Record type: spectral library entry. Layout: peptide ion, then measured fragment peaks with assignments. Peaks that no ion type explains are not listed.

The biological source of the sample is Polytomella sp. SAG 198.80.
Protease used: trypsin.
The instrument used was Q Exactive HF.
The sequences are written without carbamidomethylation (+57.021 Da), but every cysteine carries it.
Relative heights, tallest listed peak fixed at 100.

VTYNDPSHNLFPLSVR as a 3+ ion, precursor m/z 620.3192
110.071	4	H immonium
120.081	20	F immonium
136.075	12	Y immonium
173.128	11	a2
175.119	10	y1
201.122	8	b2
361.216	3	y3
393.140	3	internal-YND
436.190	4	internal-PSHN
506.212	4	b9-17^2
541.807	11	y9^2
549.272	8	internal-PSHNL
571.355	79	y5
633.851	34	y11^2
691.351	8	y12^2
718.427	41	y6
831.498	41	y7
945.548	100	y8
1082.604	25	y9
1266.686	59	y11
Match probability: 0.99

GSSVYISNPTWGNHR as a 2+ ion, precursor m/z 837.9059
136.076	1	Y immonium
175.119	2	y1
214.082	2	b3-18
303.167	1	a4
313.150	4	b4-18
331.162	2	b4
434.218	2	y7^2
476.213	2	b5-18
483.242	6	y4
494.222	1	b5
669.320	6	y5
770.367	3	y6
867.421	73	y7
964.437	2	y8-17
981.464	24	y8
1050.478	10	y9-18
1068.494	100	y9
1164.549	5	y10-17
1181.581	52	y10
1327.623	7	y11-17
1344.640	52	y11
Match probability: 0.99